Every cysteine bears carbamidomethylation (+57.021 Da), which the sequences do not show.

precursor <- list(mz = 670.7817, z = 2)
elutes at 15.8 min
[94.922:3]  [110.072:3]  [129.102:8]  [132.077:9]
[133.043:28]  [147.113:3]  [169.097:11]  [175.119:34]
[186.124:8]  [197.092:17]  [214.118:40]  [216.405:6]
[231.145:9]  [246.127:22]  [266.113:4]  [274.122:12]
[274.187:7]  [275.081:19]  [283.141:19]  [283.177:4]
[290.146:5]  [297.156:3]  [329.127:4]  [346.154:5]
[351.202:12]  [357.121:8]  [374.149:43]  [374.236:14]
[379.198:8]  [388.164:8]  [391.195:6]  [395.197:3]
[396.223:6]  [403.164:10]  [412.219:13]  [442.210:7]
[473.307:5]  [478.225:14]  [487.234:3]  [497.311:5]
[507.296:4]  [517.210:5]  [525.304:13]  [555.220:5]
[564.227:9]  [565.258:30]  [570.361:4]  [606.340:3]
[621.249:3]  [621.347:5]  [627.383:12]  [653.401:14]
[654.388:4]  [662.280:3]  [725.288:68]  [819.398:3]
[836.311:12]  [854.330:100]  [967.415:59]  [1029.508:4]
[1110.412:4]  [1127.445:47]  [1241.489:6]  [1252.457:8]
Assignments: y(1) +R (175.119), y(2) +D (290.146), y(3) +T (391.195), y(4) +S (478.225), y(5) +S (565.258), y(6) +C (725.288), y(7) +E (854.330), y(8) +L (967.415), y(9) +C (1127.445), y(9)(2+) (564.227), y(10) +N (1241.489), y(10)(2+) (621.249), b(2) +VN (214.118), b(3) +C (374.149), b(4) +L (487.234), y(9)-NH3 (1110.412), y(9)-H2O(2+) (555.220), b(2)-NH3 (197.092), b(3)-NH3 (357.121), a(2) (186.124), a(3) (346.154), internal CL-CO (246.127), internal CL (274.122), internal NC (275.081), internal NCL (388.164), internal CLE (403.164), internal NCLE (517.210), imm. C(cam) (133.043)
Best match: VNCLECSSTDR (secure, 99%)
Mods: only the fixed ones
Elemental formula: C50H85N17O22S2
Calculated mass: 1339.5496 Da
Precursor mass error: -0.6 ppm
Cleavages seen: 10 of 10
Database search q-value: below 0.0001
Precursor neutral mass: 1339.549 Da

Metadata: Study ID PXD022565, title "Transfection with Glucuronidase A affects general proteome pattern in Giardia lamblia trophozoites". The sample is from Giardia duodenalis assemblage B. The study tests how stable transfection with a plasmid expressing a foreign gene (E. coli glucuronidase A, GusA, with a puromycin resistance marker) changes the whole proteome of Giardia lamblia WBC6 trophozoites. Untransfected and GusA-transfected trophozoites were compared by label-free shotgun proteomics with three biological replicates each and three repeat injections. The sample: strain: WBC6; material: trophozoites; genotype: wild type (untransfected); medium: modified TYI-S-33. Enzyme used for proteolysis: trypsin. Mass spectrometer Q Exactive HF, fragmentation HCD.